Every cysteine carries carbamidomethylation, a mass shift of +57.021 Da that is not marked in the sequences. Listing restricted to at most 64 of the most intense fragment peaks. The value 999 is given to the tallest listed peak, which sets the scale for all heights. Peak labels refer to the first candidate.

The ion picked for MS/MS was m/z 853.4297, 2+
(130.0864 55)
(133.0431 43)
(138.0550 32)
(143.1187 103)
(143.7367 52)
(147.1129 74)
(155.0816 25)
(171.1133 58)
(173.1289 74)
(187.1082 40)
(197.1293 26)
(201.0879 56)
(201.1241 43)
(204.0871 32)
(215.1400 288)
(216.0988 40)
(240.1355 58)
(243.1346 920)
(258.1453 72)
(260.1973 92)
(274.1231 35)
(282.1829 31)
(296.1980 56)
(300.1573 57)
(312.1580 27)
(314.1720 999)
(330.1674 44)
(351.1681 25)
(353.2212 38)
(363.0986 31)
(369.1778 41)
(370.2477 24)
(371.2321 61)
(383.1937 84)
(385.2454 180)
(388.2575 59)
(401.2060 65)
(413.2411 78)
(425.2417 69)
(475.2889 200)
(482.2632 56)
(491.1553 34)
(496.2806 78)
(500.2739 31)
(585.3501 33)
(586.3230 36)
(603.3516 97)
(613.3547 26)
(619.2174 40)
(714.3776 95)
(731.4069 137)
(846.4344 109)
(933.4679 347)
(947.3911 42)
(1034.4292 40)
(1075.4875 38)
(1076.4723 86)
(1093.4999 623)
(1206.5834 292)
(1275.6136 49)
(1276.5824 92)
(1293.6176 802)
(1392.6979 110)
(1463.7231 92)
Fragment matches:
147.1129 y1
260.1973 y2
388.2575 y3
475.2889 y4
603.3516 y5
731.4069 y6
846.4344 y7
933.4679 y8
1093.4999 y9
1206.5834 y10
1293.6176 y11
1463.7231 y13
243.1346 b2
314.1720 b3
413.2411 b4
500.2739 b5
613.3547 b6
130.0864 y1-NH3
370.2477 y3-H2O
371.2321 y3-NH3
586.3230 y5-NH3
714.3776 y6-NH3
1075.4875 y9-H2O
1076.4723 y9-NH3
1275.6136 y11-H2O
1276.5824 y11-NH3
482.2632 b5-H2O
215.1400 a2
385.2454 a4
143.1187 internal AV-CO
171.1133 internal AV
173.1289 internal SL-CO
187.1082 internal VS
201.0879 internal EA
201.1241 internal SL
216.0988 internal QS
240.1355 internal AVS-H2O
258.1453 internal AVS
274.1231 internal LC
300.1573 internal EAV
363.0986 internal CSD
491.1553 internal CSDQ
133.0431 imm. C(cam)
Peptide matches:
1. LEAVSLCSDQQSQLK - 0.99
Elemental formula: C70H120N20O27S; Monoisotopic mass: 1704.8352 Da; Precursor mass error: +5.6 ppm; Backbone bonds with an ion: 13 of 14; Source protein: Vitamin K-dependent protein S (Pros1, Q08761); Species: Mus musculus; Residues whose order the peaks leave open: L1-E2

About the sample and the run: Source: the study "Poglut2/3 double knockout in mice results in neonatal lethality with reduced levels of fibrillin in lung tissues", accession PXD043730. The sample was obtained from Mus musculus. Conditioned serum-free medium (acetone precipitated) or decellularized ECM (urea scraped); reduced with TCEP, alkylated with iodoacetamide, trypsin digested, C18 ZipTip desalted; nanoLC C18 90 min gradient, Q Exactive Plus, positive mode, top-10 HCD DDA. Enzyme: trypsin. Fragmentation was carried out by HCD.